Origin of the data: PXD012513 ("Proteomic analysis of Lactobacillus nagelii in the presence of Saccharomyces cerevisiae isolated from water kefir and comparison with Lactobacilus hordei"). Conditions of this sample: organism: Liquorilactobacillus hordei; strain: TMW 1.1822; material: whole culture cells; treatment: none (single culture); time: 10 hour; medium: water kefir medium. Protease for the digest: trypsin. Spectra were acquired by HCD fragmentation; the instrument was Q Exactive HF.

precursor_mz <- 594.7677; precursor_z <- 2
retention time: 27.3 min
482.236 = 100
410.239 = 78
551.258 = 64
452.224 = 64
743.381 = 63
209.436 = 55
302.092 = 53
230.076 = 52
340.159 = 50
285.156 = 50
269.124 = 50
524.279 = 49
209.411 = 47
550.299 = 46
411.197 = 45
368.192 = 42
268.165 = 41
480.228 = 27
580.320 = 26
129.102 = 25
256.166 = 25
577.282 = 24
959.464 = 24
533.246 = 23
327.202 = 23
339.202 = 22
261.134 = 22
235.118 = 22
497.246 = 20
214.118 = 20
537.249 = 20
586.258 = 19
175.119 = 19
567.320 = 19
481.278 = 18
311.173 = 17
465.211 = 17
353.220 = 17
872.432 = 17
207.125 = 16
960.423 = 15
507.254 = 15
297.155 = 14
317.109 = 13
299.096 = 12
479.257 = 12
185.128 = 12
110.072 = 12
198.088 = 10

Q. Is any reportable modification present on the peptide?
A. No, none.

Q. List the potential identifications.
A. DNSEYKNYR
How sure: 99%

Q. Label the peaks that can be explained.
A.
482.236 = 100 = ?
410.239 = 78 = ?
551.258 = 64 = ?
452.224 = 64 = y3
743.381 = 63 = y5
209.436 = 55 = ?
302.092 = 53 = ?
230.076 = 52 = b2
340.159 = 50 = ?
285.156 = 50 = ?
269.124 = 50 = ?
524.279 = 49 = ?
209.411 = 47 = ?
550.299 = 46 = ?
411.197 = 45 = ?
368.192 = 42 = ?
268.165 = 41 = ?
480.228 = 27 = y7^2
580.320 = 26 = y4
129.102 = 25 = ?
256.166 = 25 = ?
577.282 = 24 = ?
959.464 = 24 = y7
533.246 = 23 = ?
327.202 = 23 = ?
339.202 = 22 = ?
261.134 = 22 = ?
235.118 = 22 = ?
497.246 = 20 = ?
214.118 = 20 = ?
537.249 = 20 = y8^2
586.258 = 19 = parent-NH3^2
175.119 = 19 = y1
567.320 = 19 = ?
481.278 = 18 = ?
311.173 = 17 = ?
465.211 = 17 = ?
353.220 = 17 = ?
872.432 = 17 = y6
207.125 = 16 = ?
960.423 = 15 = ?
507.254 = 15 = ?
297.155 = 14 = ?
317.109 = 13 = b3
299.096 = 12 = b3-H2O
479.257 = 12 = ?
185.128 = 12 = ?
110.072 = 12 = ?
198.088 = 10 = ?

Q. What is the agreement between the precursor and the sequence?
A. The m/z calculates to 594.7676, so the error is +0.1 ppm.

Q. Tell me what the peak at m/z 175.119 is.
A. Peak m/z 175.119 -> y1: the last residue (R), charge 1+.

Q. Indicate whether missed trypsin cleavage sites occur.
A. 1, C-terminal to K6.